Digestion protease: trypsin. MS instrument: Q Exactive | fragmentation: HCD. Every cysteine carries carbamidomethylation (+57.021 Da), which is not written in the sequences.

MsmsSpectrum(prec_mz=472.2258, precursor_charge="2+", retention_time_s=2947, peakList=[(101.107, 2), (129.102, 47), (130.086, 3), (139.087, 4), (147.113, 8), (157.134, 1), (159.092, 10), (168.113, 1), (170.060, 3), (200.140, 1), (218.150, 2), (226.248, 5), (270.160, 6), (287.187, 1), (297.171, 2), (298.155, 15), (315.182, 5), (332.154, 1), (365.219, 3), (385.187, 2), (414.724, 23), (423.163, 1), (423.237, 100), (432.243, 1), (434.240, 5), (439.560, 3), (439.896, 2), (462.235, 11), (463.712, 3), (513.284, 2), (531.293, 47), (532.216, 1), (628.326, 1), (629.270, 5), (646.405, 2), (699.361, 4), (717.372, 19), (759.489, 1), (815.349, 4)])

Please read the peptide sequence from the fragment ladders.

Neutral mass 942.437 Da (precursor m/z 472.2258, 2+).

We read the y series from the C-terminus, starting from water plus a proton (19.018):
y1 147.113: +128.095 = K
y2 218.150: +71.037 = A
y3 365.219: +147.069 = F
y4 532.216: +166.997 = S(+79.97)
y5 629.270: +97.054 = P
y6 815.349: +186.079 = W
Delta (MH+ - last y): 128.10 = K

The match is the peptide KWPS(+79.97)FAK. Its calculated mass is 942.436 Da.

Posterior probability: 99%
Assigned peaks:
147.113	y1
218.150	y2
365.219	y3
532.216	y4
629.270	y5
815.349	y6
315.182	b2
129.102	y1-H2O
130.086	y1-NH3
200.140	y2-H2O
434.240	y4-H3PO4
531.293	y5-H3PO4
717.372	y6-H3PO4
297.171	b2-H2O
298.155	b2-NH3
628.326	b5-H3PO4
699.361	b6-H3PO4
101.107	a1
287.187	a2
423.237	precursor-H3PO4++
463.712	precursor-NH3++
159.092	Imm-W